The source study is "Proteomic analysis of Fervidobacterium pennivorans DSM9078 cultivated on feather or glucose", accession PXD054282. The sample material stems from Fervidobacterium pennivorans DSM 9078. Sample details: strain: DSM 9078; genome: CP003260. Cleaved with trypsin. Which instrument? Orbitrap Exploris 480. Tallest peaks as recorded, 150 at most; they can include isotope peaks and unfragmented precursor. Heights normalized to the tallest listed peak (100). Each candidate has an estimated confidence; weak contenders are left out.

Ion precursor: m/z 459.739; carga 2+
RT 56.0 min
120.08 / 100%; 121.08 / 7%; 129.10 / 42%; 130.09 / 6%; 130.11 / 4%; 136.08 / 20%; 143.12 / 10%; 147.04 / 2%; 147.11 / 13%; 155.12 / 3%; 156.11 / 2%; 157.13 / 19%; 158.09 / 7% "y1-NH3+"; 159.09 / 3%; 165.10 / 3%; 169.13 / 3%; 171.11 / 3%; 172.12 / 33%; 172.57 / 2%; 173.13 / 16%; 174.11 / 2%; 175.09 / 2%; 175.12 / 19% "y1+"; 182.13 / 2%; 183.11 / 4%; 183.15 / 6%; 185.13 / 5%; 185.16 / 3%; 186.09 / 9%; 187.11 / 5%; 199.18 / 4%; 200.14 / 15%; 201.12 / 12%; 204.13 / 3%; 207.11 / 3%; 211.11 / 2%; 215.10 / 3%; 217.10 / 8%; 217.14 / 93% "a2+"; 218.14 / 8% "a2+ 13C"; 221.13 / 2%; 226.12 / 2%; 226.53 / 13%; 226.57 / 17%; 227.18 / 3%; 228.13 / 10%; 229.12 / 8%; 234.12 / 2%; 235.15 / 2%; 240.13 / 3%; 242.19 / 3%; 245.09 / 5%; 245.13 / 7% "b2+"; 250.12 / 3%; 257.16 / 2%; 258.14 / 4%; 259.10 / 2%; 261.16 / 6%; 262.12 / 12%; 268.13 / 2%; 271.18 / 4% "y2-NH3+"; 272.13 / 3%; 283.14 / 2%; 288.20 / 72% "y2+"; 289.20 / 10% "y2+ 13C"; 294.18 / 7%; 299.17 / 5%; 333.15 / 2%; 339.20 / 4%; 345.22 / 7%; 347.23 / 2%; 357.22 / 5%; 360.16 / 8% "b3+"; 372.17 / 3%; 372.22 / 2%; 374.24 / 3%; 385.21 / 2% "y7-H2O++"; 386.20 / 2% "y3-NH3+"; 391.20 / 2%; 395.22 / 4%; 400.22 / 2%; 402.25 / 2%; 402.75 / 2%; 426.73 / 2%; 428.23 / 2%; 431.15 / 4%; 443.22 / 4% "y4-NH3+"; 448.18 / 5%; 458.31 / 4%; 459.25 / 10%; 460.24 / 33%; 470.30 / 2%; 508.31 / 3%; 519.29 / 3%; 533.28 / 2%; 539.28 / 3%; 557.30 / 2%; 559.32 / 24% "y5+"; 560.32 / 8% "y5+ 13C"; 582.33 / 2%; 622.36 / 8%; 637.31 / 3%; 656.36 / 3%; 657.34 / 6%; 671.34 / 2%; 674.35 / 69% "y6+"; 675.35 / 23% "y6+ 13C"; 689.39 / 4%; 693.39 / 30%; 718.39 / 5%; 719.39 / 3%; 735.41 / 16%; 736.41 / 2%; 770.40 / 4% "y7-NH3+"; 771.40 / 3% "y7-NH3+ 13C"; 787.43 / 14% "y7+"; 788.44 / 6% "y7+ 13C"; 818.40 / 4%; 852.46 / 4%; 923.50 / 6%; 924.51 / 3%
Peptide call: MIDVGDLR (0.98)
Modifications: none; Formula: C38H67N11O13S; Theoretical neutral mass: 917.4641 Da; Matched intensity: 35%; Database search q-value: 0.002; Source protein: Amino acid racemase (Ferpe_0789, H9UBL2); Order taken from the database: V4-D6